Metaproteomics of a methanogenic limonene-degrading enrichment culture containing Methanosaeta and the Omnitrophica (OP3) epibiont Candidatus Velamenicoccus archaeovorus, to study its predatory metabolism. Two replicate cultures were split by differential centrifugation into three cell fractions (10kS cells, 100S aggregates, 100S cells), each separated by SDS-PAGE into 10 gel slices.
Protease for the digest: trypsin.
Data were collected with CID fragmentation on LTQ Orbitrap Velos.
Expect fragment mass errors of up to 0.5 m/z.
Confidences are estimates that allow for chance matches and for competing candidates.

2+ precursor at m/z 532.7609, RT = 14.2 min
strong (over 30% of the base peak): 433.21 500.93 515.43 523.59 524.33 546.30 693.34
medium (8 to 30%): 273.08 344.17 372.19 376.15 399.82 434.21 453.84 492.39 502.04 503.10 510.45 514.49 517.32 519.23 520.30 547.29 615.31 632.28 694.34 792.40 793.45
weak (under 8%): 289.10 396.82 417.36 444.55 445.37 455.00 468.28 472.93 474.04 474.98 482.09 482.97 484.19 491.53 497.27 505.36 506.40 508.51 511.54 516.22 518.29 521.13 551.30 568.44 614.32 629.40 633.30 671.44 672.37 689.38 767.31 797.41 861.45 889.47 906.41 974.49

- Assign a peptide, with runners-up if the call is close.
  TGNVM(ox)LGSNR
Estimated probability: 99%

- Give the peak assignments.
  273.08 = b3 | 289.10 = y2 | 344.17 = a4 | 372.19 = b4 | 376.15 = y3 | 396.82 = y7^2+ | 433.21 = y4 | 434.21 = y4 isotope | 453.84 = y8^2+ | 519.23 = b5 | 523.59 = precursor-H2O^2+ | 546.30 = y5 | 547.29 = y5 isotope | 614.32 = b6-H2O | 615.31 = b6-NH3 | 632.28 = b6 | 633.30 = b6 isotope | 672.37 = b7-NH3 | 689.38 = b7 | 693.34 = y6 | 694.34 = y6 isotope | 792.40 = y7 | 793.45 = y7 isotope | 889.47 = y8-NH3 | 906.41 = y8

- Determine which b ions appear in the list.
  b3, b4, b5, b6 and b7.

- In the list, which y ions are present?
  y2, y3, y4, y5, y6, y7 and y8.

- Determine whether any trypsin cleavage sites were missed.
  None present.

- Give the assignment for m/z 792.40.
  The signal at m/z 792.40 is annotated y7: the last 7 residues (VMLGSNR), charge 1+.